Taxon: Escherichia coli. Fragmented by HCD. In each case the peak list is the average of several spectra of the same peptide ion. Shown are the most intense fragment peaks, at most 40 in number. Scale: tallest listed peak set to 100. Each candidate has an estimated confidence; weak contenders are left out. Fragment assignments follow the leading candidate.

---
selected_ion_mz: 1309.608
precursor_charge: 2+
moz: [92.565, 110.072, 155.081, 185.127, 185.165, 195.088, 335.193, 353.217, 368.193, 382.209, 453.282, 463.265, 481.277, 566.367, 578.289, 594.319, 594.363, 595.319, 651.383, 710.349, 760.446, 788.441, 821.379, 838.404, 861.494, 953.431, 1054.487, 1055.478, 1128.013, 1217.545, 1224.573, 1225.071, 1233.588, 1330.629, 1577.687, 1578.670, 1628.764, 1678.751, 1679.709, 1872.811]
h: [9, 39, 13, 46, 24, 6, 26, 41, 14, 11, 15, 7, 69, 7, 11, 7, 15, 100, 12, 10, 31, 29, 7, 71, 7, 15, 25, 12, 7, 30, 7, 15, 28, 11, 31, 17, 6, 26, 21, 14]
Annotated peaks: 185.165 [a2] | 110.072 [imm(H)]
Best candidate: LVAM(+57.02)GGIGHTS(+57.02)CLYTDQDNQPAR(+57.02) (prob. 40%) or LVAMGGIGH(+57.02)TS(+57.02)CLYTDQDNQPAR(+57.02) (prob. 10%)